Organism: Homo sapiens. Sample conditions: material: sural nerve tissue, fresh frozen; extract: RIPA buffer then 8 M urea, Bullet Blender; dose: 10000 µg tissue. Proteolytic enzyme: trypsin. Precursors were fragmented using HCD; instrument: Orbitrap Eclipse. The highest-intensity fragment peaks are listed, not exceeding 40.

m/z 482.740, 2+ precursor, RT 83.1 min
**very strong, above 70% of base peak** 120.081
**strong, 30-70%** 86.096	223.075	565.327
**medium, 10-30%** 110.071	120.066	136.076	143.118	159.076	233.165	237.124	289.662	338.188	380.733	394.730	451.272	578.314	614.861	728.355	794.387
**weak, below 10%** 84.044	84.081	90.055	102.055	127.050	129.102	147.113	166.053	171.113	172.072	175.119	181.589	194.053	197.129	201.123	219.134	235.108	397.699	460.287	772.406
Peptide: GLASANVDFA
Certainty: 35%
Alternatives: nothing close
Measured neutral mass: 963.465 Da
Labelled peaks:
90.055,y1 +A
237.124,y2 +F
171.113,b2 +GL
728.355,b8
143.118,a2
86.096,immonium L/I
120.081,immonium F